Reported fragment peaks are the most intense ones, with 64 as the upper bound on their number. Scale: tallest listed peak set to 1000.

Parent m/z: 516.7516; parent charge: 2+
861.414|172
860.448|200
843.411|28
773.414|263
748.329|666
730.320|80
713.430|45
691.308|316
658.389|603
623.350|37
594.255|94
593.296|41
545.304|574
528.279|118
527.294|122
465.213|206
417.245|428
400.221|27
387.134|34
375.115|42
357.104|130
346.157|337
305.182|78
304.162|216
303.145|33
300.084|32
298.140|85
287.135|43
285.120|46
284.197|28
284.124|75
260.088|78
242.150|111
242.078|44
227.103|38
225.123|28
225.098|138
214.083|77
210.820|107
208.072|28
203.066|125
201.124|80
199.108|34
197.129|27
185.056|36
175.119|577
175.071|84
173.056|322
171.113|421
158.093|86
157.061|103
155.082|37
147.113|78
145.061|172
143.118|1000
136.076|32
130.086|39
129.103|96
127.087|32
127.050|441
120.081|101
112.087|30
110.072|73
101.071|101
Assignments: 101.07 = Imm-Q; 112.09 = Imm-R-NH3; 145.06 = a2; 158.09 = y1-NH3; 173.06 = b2; 175.07 = int DS-CO; 175.12 = y1; 185.06 = int DS-H2O; 203.07 = int DS; 242.08 = b3-H2O; 242.15 = int LQ; 260.09 = b3; 287.14 = y2-NH3; 304.16 = y2; 357.10 = b4-H2O; 375.12 = b4; 400.22 = y3-NH3; 417.25 = y3; 527.29 = y4-H2O; 528.28 = y4-NH3; 545.30 = y4; 658.39 = y5; 773.41 = y6; 860.45 = y7
Best hit: GDSDLQLER (prob. 99%)
Mass error: +0.3 ppm
Bonds covered: 7 of 8
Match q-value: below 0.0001
Measured neutral mass: 1031.489 Da
Cleavage: one end was not made by the enzyme

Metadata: Source species: Homo sapiens. Conditions of this sample: material: brain microvessels; extract: tryptic peptides (FASP). The proteins were cleaved with trypsin. MS/MS on Q Exactive HF, fragmentation by HCD.